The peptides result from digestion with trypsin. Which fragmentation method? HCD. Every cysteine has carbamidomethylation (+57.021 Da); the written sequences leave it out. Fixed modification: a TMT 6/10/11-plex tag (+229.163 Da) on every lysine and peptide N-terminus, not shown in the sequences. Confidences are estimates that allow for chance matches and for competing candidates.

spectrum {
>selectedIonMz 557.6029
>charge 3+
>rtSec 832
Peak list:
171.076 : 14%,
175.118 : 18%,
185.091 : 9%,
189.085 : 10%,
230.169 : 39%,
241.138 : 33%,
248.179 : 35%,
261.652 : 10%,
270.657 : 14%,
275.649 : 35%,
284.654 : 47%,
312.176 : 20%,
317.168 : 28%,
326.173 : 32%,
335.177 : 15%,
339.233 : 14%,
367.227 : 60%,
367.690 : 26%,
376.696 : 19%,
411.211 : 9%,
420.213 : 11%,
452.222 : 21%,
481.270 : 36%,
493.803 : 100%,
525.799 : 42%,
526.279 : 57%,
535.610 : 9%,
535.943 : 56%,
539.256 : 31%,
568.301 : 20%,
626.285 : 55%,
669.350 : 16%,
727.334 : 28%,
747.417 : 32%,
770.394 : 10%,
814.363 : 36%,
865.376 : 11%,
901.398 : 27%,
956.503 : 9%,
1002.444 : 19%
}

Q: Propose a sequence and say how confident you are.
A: HNSTTSSTSSGGYR
Assignment confidence: 99%
Competing matches: nothing close

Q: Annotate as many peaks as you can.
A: 171.076 internal-ST-H2O; 175.118 y1; 189.085 internal-ST; 230.169 cleaved tag; 241.138 b2++; 275.649 b3-H2O++; 284.654 b3++; 326.173 b4-H2O++; 335.177 b4++; 339.233 a1; 367.227 b1; 376.696 b5-H2O++; 420.213 b6-H2O++; 452.222 y4; 481.270 b2; 539.256 y5; 568.301 b3; 626.285 y6; 669.350 b4; 727.334 y7; 770.394 b5; 814.363 y8; 901.398 y9; 1002.444 y10

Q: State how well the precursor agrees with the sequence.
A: The calculated value is m/z 557.6026, and the resulting error is +0.6 ppm.